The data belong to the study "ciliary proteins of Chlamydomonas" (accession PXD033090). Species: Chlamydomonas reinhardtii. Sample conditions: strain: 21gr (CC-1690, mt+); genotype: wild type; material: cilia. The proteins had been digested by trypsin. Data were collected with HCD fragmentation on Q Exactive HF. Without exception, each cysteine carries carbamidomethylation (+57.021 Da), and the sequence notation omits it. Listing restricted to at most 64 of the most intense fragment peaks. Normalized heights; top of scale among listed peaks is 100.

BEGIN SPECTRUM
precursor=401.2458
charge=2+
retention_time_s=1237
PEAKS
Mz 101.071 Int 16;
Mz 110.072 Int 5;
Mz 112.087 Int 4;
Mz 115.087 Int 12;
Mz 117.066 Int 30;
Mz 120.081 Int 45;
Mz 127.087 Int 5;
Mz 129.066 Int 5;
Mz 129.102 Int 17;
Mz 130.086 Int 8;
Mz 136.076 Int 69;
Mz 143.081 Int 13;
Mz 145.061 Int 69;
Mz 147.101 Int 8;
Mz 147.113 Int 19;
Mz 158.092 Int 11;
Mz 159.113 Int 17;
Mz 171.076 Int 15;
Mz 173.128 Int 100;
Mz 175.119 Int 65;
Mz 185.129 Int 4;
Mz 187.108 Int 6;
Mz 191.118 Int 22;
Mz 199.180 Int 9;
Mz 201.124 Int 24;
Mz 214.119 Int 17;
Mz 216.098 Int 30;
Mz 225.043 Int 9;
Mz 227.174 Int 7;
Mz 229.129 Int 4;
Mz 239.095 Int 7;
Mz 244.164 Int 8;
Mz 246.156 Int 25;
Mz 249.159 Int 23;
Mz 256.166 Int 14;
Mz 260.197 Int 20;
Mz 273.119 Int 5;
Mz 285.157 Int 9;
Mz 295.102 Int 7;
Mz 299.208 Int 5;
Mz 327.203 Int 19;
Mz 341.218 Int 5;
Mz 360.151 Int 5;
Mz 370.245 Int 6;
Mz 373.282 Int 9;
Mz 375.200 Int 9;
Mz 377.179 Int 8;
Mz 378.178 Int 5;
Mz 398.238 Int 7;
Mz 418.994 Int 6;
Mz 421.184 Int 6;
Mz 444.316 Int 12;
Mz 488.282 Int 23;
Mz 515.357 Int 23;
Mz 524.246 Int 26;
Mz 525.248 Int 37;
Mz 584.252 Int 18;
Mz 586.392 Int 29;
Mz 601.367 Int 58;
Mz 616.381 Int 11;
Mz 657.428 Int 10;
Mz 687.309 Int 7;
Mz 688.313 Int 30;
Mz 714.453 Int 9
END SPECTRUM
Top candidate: SGAAAALLK
Estimated probability: 0.99
Other contenders: none
PTMs: none | Intensity explained: 30% | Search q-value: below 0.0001 | Protein match: Uncharacterized protein (CHLRE_17g746697v5, A0A2K3CS38) | Organism: Chlamydomonas reinhardtii | Precursor neutral mass: 800.477 Da
Assignments: {"117.066": "a2", "129.102": "y1-H2O", "130.086": "y1-NH3", "145.061": "b2", "147.113": "y1", "214.119": "int(AAA)", "216.098": "b3", "256.166": "int(AAL)", "260.197": "y2", "285.157": "int(AAAA)", "327.203": "int(AAAL)", "373.282": "y3", "444.316": "y4", "515.357": "y5", "586.392": "y6", "657.428": "y7", "714.453": "y8"}